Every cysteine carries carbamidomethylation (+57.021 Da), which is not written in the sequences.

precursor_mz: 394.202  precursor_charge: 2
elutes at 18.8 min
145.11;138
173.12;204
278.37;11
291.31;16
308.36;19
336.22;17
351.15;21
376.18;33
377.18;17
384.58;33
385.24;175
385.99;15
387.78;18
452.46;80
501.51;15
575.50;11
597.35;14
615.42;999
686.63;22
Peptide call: TAYTGFK - 99%
Mods: none
Chemical formula: C37H54N8O11
Calculated monoisotopic mass: 786.3912 Da
Bonds covered: 4 of 6
Measured neutral mass: 786.389 Da
Stretches of unproven order: G5-K7
Matched peaks: 145.11 = a2, 173.12 = b2, 351.15 = y3, 385.24 = p-H2O^2, 452.46 = y4, 615.42 = y5, 686.63 = y6

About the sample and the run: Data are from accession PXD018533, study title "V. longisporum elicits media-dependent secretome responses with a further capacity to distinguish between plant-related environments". This one is from Verticillium longisporum. The sample: strain: Vl43; material: culture supernatant (exoproteome); medium: simulated xylem medium; time: 4 days in test medium after 4 days pre-culture. Digestion: trypsin. Recorded with CID fragmentation (instrument: LTQ Orbitrap Velos). Expect fragment mass errors of up to 0.5 m/z.